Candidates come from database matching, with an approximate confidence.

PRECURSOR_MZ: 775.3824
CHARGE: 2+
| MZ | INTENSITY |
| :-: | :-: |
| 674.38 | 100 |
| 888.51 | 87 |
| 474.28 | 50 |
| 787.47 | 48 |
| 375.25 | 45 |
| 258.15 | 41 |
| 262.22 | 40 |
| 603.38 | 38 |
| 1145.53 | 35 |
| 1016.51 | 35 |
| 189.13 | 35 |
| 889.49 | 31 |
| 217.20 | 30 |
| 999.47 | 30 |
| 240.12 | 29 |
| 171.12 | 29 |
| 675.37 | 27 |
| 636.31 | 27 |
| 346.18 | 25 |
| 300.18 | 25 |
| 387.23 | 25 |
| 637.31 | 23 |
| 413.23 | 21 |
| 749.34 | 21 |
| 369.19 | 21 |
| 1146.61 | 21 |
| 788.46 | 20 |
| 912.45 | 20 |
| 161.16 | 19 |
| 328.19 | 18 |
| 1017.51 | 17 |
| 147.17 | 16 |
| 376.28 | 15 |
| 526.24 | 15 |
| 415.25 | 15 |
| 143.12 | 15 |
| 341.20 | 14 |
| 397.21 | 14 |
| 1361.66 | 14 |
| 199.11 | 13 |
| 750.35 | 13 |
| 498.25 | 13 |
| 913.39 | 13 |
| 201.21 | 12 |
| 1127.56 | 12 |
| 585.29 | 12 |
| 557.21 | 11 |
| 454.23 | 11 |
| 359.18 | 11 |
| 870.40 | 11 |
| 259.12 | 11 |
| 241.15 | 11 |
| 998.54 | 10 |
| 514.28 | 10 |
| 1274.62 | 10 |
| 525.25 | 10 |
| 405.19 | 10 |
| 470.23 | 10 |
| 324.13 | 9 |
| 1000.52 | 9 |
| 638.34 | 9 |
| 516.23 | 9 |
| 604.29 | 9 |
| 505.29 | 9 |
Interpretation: STSEEQTIAEVLDK (almost certain, 99%)
Calculated mass: 1548.7519 Da
Mass error: -1.1 ppm
Bonds covered: 12 of 13
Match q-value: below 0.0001
Neutral mass: 1548.750 Da
Residues the ladder does not order: S1-T2
Fragment annotation: y(6) 674.38; y(8) 888.51; y(4) 474.28; y(7) 787.47; y(3) 375.25; b(3)-H2O 258.15; y(2) 262.22; y(5) 603.38; y(10) 1145.53; y(9) 1016.51; b(2) 189.13; y(8) isotope 889.49; b(2)-H2O 171.12; y(6) isotope 675.37; b(4)-H2O 387.23; y(10) isotope 1146.61; y(7) isotope 788.46; a(2) 161.16; y(9) isotope 1017.51; y(1) 147.17; y(3) isotope 376.28; y(12) 1361.66; y(10)-H2O 1127.56; y(5)-H2O 585.29; y(9)-H2O 998.54; y(11) 1274.62; b(4) 405.19; b(5)-H2O 516.23; y(5) isotope 604.29

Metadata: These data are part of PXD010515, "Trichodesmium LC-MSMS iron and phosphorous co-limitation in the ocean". Species sampled: Trichodesmium erythraeum IMS101. Sample details: strain: IMS101. The proteins were cleaved with trypsin. Note that the instrument was Orbitrap Fusion. Expect fragment mass errors of up to 0.5 m/z.